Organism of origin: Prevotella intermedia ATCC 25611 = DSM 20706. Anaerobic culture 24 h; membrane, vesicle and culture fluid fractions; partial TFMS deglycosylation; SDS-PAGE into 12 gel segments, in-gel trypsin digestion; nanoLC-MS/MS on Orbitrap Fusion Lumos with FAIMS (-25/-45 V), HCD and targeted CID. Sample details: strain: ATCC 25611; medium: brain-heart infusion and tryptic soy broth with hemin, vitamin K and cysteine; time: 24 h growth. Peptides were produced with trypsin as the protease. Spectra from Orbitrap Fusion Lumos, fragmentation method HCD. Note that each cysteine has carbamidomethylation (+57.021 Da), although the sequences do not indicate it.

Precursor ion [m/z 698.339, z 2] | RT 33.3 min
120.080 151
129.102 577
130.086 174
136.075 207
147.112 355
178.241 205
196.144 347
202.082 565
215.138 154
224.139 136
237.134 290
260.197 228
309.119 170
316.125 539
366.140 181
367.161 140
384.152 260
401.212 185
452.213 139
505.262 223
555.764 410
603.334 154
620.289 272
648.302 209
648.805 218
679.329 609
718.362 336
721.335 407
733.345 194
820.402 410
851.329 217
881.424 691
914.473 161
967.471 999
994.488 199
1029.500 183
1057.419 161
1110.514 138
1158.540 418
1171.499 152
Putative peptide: SNNIFVTDGATEK [99%]
Chemical formula: C59H94N16O23
Theoretical neutral mass: 1394.6678 Da
Stretches of unproven order: S1-N2, G9-E12
Labelled peaks: y(9) 967.471; y(1)-H2O 129.102; b(2) 202.082; b(3) 316.125; y(8) 820.402; y(7) 721.335; y(1) 147.112; y(6) 620.289; y(5) 505.262; y(1)-NH3 130.086; imm(F) 120.080